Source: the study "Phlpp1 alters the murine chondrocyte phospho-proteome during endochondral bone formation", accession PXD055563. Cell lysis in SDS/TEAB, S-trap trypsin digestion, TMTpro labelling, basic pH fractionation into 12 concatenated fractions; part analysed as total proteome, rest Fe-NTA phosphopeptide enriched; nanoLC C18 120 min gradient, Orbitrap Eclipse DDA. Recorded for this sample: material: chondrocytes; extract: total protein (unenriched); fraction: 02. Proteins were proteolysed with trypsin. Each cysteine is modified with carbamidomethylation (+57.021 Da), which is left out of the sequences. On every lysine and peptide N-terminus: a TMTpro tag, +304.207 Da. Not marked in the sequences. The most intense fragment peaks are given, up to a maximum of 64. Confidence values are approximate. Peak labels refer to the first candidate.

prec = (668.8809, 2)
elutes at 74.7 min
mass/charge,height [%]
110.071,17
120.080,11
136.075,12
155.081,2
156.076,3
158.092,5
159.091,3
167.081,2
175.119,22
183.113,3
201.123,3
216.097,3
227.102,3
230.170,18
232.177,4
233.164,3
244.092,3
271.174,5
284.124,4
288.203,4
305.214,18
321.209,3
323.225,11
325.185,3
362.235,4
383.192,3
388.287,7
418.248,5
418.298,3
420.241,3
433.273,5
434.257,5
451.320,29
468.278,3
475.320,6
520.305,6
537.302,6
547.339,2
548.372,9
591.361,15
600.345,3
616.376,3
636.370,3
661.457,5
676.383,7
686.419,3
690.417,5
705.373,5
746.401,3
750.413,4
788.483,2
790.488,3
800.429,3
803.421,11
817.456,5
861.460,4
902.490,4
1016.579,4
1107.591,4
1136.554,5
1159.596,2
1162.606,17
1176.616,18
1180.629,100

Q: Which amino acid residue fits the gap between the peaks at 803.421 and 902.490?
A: Peak-to-peak difference 99.069; matches valine (V), residue mass 99.068.

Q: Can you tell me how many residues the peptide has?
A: The peptide has 10 residues.

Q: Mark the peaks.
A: 175.119 [y1] | 288.203 [y2] | 591.361 [y5] | 817.456 [y7] | 362.235 [b1] | 433.273 [b2] | 520.305 [b3] | 746.401 [b5] | 803.421 [b6] | 902.490 [b7] | 158.092 [y1-NH3] | 271.174 [y2-NH3] | 418.248 [y3-NH3] | 800.429 [y7-NH3] | 284.124 [internal-PEG] | 383.192 [internal-PEGV] | 120.080 [Imm-F] | 305.214 [whole tag]

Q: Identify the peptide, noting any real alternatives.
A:
1. GASPEGVFLR | 99%

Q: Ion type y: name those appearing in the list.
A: y1, y2, y5 and y7.

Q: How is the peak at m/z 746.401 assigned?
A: Ion: b5. m/z: 746.401. Corresponds to the first 5 residues (GASPE), charge 1+.

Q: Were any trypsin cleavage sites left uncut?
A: None.

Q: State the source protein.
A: Golgi-specific brefeldin A-resistance guanine nucleotide exchange factor 1 (Gbf1, Q6DFZ1), residues 907 to 916.